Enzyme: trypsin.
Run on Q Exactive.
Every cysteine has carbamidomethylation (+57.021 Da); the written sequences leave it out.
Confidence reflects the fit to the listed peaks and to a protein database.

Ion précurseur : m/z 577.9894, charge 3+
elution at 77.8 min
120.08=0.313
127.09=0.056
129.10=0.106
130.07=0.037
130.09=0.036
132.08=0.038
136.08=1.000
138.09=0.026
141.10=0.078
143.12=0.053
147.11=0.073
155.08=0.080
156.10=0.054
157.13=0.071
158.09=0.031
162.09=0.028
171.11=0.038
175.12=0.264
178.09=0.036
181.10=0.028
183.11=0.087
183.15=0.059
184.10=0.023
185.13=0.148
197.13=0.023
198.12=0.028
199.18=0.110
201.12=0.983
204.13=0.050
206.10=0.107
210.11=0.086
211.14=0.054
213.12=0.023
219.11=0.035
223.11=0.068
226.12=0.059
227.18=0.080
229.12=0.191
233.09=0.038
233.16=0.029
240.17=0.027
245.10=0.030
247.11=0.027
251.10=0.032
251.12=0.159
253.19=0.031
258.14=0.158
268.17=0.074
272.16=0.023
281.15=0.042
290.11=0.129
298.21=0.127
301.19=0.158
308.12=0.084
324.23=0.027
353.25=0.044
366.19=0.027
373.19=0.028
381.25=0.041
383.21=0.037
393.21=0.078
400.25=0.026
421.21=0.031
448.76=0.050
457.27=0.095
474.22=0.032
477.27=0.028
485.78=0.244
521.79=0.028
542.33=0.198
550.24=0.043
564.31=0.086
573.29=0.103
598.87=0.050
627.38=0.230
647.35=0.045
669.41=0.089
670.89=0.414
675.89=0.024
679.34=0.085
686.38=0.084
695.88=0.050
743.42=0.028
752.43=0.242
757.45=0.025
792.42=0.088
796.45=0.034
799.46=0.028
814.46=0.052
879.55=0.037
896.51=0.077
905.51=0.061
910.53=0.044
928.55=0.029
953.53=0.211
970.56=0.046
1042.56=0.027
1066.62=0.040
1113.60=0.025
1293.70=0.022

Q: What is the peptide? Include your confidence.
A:
- DLYSGLIGPLIVCRR (prob. 99%)

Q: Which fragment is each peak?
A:
mz,ion
127.09,internal GP-28
136.08,imm Y
143.12,internal GL-28
155.08,internal GP
158.09,y1-17
171.11,internal GL
175.12,y1
183.15,internal PL-28
199.18,internal LI-28
201.12,a2
211.14,internal PL
223.11,internal YS-28
227.18,internal LI
229.12,b2
233.09,internal YS-18
251.10,internal YS
258.14,internal SGL
268.17,internal IGP
290.11,internal YSG-18
308.12,internal YSG
324.23,internal PLI
373.19,internal IVC
381.25,internal LIGP
421.21,internal LYSG
448.76,y7-17^2
457.27,y7^2
474.22,y3-17
477.27,y8-17^2
485.78,y8^2
542.33,y9^2
573.29,y4-17
598.87,y10^2
627.38,y11^2
670.89,y12^2
686.38,y5-17
743.42,y13-18^2
752.43,y13^2
799.46,y6-17
896.51,y7-17
953.53,y8-17
970.56,y8
1066.62,y9-17
Probably co-isolated: MFPPM[Oxidation]AHILDLFER/3 at m/z 578.29, with y4 564.31, y5 679.34, y6 792.42, y7 905.51, y8 1042.56, y9 1113.60